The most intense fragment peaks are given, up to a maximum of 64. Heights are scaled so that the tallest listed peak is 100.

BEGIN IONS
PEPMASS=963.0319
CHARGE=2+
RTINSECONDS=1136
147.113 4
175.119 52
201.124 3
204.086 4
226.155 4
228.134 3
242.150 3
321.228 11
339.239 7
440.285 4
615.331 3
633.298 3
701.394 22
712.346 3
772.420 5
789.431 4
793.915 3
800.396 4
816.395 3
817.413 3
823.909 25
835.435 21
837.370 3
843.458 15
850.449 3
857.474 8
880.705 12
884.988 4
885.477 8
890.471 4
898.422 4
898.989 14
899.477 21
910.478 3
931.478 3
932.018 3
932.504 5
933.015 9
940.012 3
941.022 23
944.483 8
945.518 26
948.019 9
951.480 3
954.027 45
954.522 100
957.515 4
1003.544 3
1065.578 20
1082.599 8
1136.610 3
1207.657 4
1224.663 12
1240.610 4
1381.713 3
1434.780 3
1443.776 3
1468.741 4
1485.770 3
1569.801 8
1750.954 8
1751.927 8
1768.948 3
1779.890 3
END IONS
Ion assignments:
y1 175.119
y9 1082.599
y14 1485.770
y15(2+) 793.915
y16(2+) 850.449
y17(2+) 898.989
b2 226.155
b3 339.239
b4 440.285
b7 701.394
b8 772.420
b9 843.458
b12 1224.663
b14 1434.780
b17 1750.954
y9-17 1065.578
y10-17 1136.610
y13-17 1381.713
y14-17 1468.741
y15-17 1569.801
y17-17(2+) 890.471
b3-18 321.228
b12-17 1207.657
parent-18(2+) 954.027
parent-17(2+) 954.522
int IS 201.124
First choice: KPLTSSSAAPQRPISTQR, high, 99%
Precursor mass error: +0.1 ppm | Cleavages seen: 10 of 17 | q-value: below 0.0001 | From protein: Microtubule-associated protein RP/EB family member 1 (MAPRE1, Q15691) | Taxon: Homo sapiens | Precursor neutral mass: 1924.049 Da

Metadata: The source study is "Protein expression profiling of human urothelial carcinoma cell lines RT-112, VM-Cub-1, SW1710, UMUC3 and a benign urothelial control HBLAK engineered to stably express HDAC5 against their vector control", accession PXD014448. Material from Homo sapiens was analysed. Sample conditions: strain: RT-112; material: cultured cells; genotype: empty vector control; health: urothelial carcinoma; medium: DMEM GlutaMAX with 10% fetal calf serum. Protease: trypsin. MS2 spectra: HCD, acquired on Q Exactive.